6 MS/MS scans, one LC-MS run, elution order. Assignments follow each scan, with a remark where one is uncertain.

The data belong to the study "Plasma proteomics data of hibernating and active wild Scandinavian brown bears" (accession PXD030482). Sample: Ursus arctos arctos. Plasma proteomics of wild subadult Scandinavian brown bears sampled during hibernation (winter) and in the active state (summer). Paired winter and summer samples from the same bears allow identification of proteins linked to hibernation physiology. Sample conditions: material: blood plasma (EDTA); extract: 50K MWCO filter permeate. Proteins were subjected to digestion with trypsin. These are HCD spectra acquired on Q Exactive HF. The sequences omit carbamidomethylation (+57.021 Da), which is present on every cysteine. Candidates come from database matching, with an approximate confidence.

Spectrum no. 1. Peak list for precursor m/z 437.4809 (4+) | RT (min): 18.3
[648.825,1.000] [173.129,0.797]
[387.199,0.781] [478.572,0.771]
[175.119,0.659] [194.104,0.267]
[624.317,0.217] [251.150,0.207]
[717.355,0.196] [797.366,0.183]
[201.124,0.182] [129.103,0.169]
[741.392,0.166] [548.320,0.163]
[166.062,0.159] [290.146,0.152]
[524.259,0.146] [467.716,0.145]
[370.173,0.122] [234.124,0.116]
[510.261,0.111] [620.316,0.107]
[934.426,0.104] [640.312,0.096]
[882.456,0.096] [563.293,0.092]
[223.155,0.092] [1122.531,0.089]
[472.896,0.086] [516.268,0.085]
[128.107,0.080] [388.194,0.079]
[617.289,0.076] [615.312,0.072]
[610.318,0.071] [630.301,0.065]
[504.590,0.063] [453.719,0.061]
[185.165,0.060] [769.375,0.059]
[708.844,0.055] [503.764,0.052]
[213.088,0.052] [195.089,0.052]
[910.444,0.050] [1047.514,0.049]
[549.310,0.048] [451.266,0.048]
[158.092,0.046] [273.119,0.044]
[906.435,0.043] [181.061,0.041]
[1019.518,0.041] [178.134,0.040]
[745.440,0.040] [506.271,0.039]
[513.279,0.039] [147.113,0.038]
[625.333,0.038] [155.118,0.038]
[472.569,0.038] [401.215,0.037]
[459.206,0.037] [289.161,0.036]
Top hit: TVIYGNSNRPSGIPDR at M+1, high
Bond coverage: 6 of 15 | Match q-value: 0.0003 | Precursor neutral mass: 1745.894 Da (M+1 peak)
Marked peaks: 175.119 y1 +R; 290.146 y2 +D; 387.199 y3 +P; 194.104 y3²⁺; 741.392 y7; 506.271 y9²⁺ +NR; 201.124 b2 +TV; 158.092 y1-NH3; 273.119 y2-NH3; 370.173 y3-NH3; 717.355 b7-H2O; 173.129 a2

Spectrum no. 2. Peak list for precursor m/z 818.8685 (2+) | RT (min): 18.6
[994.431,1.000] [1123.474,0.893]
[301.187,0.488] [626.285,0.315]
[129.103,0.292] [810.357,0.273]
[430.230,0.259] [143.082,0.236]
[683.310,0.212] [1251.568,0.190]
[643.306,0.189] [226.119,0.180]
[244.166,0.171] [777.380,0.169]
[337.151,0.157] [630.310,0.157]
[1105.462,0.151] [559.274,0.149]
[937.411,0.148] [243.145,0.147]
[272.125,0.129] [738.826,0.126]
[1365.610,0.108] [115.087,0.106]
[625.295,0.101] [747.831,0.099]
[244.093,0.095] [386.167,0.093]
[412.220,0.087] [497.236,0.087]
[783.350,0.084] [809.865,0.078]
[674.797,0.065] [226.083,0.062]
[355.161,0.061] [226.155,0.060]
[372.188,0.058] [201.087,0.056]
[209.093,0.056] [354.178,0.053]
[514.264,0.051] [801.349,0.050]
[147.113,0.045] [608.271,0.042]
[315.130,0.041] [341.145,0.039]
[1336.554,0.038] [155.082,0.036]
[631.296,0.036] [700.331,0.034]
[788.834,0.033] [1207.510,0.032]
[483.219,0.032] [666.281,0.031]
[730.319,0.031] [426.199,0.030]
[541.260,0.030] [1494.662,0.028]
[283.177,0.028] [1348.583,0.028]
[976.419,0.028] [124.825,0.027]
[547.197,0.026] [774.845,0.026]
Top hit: AAENKEGCFAEEGPK, very high
Precursor mass error: +1.6 ppm | Bond coverage: 14 of 14 | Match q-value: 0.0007 | Precursor neutral mass: 1635.722 Da
Marked peaks: 147.113 y1 +K; 244.166 y2 +P; 301.187 y3 +G; 430.230 y4 +E; 559.274 y5 +E; 630.310 y6 +A; 777.380 y7 +F; 937.411 y8 +C; 994.431 y9 +G; 1123.474 y10 +E; 1251.568 y11 +K; 626.285 y11²⁺; 1365.610 y12 +N; 683.310 y12²⁺; 1494.662 y13 +E; 747.831 y13²⁺; 783.350 y14²⁺ +A; 143.082 b2 +AA; 272.125 b3 +E; 386.167 b4 +N; 514.264 b5 +K; 643.306 b6 +E; 700.331 b7 +G; 1207.510 b11; 1336.554 b12 +E; 129.103 y1-H2O; 226.155 y2-H2O; 283.177 y3-H2O; 412.220 y4-H2O; 541.260 y5-H2O; 976.419 y9-H2O; 1105.462 y10-H2O; 1348.583 y12-NH3; 674.797 y12-NH3²⁺; 738.826 y13-H2O²⁺; 497.236 b5-NH3; 625.295 b6-H2O; 115.087 a2; 809.865 precursor-H2O²⁺; 810.357 precursor-NH3²⁺; 155.082 internal GP; 201.087 internal AE; 226.083 internal EN-H2O; 243.145 internal NK; 244.093 internal EN; 315.130 internal AEN; 354.178 internal ENK-H2O; 372.188 internal ENK

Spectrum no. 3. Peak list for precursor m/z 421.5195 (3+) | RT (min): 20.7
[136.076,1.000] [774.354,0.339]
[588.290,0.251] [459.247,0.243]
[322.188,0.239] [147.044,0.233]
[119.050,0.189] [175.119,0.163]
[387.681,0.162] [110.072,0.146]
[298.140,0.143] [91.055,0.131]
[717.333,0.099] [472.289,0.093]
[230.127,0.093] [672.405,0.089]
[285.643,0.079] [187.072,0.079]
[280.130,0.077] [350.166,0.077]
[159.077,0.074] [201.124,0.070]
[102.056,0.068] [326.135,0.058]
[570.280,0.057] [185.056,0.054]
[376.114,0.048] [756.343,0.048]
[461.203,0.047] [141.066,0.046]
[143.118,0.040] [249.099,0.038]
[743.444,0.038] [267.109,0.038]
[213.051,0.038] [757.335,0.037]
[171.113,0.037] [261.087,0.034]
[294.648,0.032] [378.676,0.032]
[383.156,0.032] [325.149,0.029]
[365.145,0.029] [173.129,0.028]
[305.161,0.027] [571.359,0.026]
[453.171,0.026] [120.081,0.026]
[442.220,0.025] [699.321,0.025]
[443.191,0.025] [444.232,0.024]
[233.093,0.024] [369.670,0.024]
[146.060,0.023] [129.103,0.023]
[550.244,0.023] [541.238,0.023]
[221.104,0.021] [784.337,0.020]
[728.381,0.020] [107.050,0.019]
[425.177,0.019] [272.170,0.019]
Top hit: YN[-17.0265]DLGEEHFR, moderate
Precursor neutral mass: 1261.537 Da
Marked peaks: 175.119 y1 +R; 322.188 y2 +F; 459.247 y3 +H; 230.127 y3²⁺; 588.290 y4 +E; 294.648 y4²⁺; 717.333 y5 +E; 774.354 y6 +G; 387.681 y6²⁺; 550.244 y9²⁺ +N[-17.0265]DL; 261.087 b2 +YN[-17.0265]; 376.114 b3 +D; 305.161 y2-NH3; 442.220 y3-NH3; 570.280 y4-H2O; 285.643 y4-H2O²⁺; 699.321 y5-H2O; 350.166 y5-H2O²⁺; 756.343 y6-H2O; 378.676 y6-H2O²⁺; 541.238 y9-H2O²⁺; 233.093 a2; 143.118 internal LG-CO; 159.077 internal GE-CO; 171.113 internal LG; 185.056 internal N[-17.0265]D-CO; 187.072 internal GE; 213.051 internal N[-17.0265]D; 249.099 internal EH-H2O; 267.109 internal EH; 326.135 internal N[-17.0265]DL; 383.156 internal N[-17.0265]DLG; 453.171 internal GEEH; 102.056 imm(E); 110.072 imm(H); 120.081 imm(F); 136.076 imm(Y)

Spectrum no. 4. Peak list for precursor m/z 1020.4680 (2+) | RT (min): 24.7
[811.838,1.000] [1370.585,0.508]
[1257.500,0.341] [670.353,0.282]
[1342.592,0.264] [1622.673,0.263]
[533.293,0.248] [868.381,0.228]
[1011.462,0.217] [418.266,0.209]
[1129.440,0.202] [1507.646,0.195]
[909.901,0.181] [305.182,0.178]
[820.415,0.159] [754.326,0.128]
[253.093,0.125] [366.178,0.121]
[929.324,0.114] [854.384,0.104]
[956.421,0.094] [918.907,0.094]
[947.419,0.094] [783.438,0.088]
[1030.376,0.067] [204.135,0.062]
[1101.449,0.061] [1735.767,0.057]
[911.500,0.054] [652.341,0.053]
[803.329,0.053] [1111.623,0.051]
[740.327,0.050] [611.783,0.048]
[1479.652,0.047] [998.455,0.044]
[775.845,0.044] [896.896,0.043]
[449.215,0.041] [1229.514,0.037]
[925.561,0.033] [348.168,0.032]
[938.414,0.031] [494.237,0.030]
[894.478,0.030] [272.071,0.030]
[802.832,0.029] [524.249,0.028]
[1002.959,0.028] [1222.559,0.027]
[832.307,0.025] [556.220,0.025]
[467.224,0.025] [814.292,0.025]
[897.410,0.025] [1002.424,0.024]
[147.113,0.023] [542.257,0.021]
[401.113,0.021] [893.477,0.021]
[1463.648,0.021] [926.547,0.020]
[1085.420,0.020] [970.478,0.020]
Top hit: CQ[-17.0265]EPCRDTVQIHDITGK, moderate
Precursor neutral mass: 2038.921 Da
Marked peaks: 147.113 y1 +K; 204.135 y2 +G; 305.182 y3 +T; 418.266 y4 +I; 533.293 y5 +D; 670.353 y6 +H; 783.438 y7 +I; 911.500 y8 +Q; 1111.623 y10 +TV; 820.415 y14²⁺; 272.071 b2 +CQ[-17.0265]; 401.113 b3 +E; 814.292 b6 +PCR; 929.324 b7 +D; 1030.376 b8 +T; 1129.440 b9 +V; 1257.500 b10 +Q; 1370.585 b11 +I; 1507.646 b12 +H; 754.326 b12²⁺; 1622.673 b13 +D; 811.838 b13²⁺; 1735.767 b14 +I; 868.381 b14²⁺; 918.907 b15²⁺ +T; 947.419 b16²⁺ +G; 652.341 y6-H2O; 893.477 y8-H2O; 556.220 b9-H2O²⁺; 802.832 b13-H2O²⁺; 803.329 b13-NH3²⁺; 909.901 b15-H2O²⁺; 938.414 b16-H2O²⁺; 1101.449 a9; 1342.592 a11; 1479.652 a12; 1011.462 precursor-H2O²⁺; 253.093 internal HD; 366.178 internal IHD; 467.224 internal HDIT; 494.237 internal QIHD

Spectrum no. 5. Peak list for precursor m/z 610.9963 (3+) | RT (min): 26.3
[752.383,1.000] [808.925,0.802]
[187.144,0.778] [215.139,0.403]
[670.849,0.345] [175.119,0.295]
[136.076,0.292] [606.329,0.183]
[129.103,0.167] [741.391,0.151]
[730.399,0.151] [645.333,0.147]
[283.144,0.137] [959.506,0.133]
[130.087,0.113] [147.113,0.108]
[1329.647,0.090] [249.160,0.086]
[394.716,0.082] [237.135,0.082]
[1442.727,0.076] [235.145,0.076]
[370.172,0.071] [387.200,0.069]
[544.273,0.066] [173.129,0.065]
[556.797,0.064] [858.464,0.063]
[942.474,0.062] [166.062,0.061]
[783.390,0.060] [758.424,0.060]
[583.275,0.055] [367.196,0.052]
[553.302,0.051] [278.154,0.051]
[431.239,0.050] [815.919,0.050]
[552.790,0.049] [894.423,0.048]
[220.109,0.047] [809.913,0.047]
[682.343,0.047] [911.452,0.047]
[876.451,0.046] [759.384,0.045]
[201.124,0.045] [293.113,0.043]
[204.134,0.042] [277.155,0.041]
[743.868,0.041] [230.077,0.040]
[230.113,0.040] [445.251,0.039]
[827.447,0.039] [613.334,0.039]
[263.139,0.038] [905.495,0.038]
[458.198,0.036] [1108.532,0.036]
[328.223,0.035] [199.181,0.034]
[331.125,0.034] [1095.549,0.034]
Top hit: none found
Precursor neutral mass: 1829.967 Da

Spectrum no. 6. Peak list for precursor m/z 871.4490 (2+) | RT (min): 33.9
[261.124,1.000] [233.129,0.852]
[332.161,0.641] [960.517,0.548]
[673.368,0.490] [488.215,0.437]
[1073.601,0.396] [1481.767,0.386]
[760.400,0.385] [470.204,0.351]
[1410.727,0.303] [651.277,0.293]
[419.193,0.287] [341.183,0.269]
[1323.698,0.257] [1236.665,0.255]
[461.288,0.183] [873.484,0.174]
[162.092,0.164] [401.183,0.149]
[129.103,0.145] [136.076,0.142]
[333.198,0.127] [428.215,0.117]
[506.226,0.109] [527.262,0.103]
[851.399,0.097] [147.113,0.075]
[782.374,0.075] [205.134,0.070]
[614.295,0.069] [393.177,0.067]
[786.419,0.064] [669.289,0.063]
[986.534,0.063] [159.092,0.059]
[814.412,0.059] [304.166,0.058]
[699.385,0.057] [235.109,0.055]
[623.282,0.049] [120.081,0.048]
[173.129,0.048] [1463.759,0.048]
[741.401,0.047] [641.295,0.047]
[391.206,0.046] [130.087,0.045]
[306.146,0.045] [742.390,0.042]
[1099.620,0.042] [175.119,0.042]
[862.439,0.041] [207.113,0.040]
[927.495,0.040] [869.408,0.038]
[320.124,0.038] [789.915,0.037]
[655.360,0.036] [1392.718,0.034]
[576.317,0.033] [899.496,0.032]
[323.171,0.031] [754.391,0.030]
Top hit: [+26.0157]-YAASSYLSLSPDKWK, moderate
Precursor neutral mass: 1740.883 Da
Marked peaks: 147.113 y1 +K; 461.288 y3 +KW; 576.317 y4 +D; 673.368 y5 +P; 760.400 y6 +S; 873.484 y7 +L; 960.517 y8 +S; 1073.601 y9 +L; 1236.665 y10 +Y; 1323.698 y11 +S; 1410.727 y12 +S; 1481.767 y13 +A; 261.124 b2 +[+26.0157]-YA; 332.161 b3 +A; 419.193 b4 +S; 506.226 b5 +S; 669.289 b6 +Y; 782.374 b7 +L; 869.408 b8 +S; 129.103 y1-H2O; 130.087 y1-NH3; 655.360 y5-H2O; 742.390 y6-H2O; 1392.718 y12-H2O; 1463.759 y13-H2O; 401.183 b4-H2O; 488.215 b5-H2O; 651.277 b6-H2O; 851.399 b8-H2O; 162.092 a1; 233.129 a2; 304.166 a3; 641.295 a6; 862.439 precursor-H2O²⁺; 341.183 internal PDK; 428.215 internal SPDK; 527.262 internal PDKW; 136.076 imm(Y); 159.092 imm(W)